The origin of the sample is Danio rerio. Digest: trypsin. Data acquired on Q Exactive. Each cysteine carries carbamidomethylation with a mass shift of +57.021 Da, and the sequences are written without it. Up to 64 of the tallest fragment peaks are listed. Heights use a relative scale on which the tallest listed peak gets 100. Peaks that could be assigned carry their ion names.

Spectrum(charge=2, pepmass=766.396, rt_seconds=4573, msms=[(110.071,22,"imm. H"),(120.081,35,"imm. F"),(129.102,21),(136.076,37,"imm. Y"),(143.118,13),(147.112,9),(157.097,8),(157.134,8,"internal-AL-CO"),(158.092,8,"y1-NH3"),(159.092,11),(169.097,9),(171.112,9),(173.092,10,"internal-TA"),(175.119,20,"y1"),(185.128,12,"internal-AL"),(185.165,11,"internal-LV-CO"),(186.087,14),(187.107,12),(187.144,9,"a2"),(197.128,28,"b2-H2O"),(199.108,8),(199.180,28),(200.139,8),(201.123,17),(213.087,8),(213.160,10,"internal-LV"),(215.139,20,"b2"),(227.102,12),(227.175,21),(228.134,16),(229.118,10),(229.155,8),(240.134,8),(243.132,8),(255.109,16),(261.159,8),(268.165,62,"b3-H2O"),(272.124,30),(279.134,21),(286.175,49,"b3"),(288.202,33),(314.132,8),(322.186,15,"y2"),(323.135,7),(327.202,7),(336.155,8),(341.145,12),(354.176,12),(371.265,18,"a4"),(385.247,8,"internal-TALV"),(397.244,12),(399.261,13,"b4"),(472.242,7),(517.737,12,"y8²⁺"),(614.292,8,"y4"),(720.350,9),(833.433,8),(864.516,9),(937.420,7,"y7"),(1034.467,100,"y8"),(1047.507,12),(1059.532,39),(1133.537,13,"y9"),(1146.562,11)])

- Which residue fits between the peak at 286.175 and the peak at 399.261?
  The difference is 113.086, which corresponds to leucine or isoleucine (L/I), residue mass 113.084.

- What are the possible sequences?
  ITALVPGHEYEFR 0.99